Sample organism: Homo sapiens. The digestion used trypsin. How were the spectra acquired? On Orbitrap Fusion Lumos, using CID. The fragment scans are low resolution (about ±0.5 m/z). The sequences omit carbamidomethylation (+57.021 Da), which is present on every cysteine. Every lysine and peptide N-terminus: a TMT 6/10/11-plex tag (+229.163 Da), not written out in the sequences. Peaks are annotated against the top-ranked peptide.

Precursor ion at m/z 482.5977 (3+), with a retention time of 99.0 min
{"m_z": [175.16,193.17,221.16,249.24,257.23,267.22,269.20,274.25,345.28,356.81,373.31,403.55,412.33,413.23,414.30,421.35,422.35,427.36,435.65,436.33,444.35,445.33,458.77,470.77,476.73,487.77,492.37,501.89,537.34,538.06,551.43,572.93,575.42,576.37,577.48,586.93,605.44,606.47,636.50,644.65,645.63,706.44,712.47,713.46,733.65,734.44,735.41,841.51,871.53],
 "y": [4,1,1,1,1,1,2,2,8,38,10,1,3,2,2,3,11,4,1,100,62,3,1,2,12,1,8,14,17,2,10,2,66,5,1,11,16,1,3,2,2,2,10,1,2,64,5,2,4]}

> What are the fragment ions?
175.16,y1
373.31,y3
444.35,y4
575.42,y5
712.47,y6
356.81,y6 2+
841.51,y7
421.35,y7 2+
551.43,y9 2+
345.28,b1
492.37,b2
605.44,b3
734.44,b4
871.53,b5
436.33,b5 2+
501.89,b6 2+
537.34,b7 2+
586.93,b8 2+
636.50,b9 2+
412.33,y7-H2O 2+
706.44,a4
476.73,prec-H2O 3+
445.33,y4 isotope
576.37,y5 isotope
606.47,b3 isotope
713.46,y6 isotope
735.41,b4 isotope

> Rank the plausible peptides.
DFLEHMAVVR [99%]

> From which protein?
DNA-directed RNA polymerase III subunit RPC5 (POLR3E, Q9NVU0), residues 384 to 393.

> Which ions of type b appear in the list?
b1, b2, b3, b4, b5, b6, b7, b8 and b9.

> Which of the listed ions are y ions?
y1, y3, y4, y5, y6, y7 and y9.

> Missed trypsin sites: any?
No.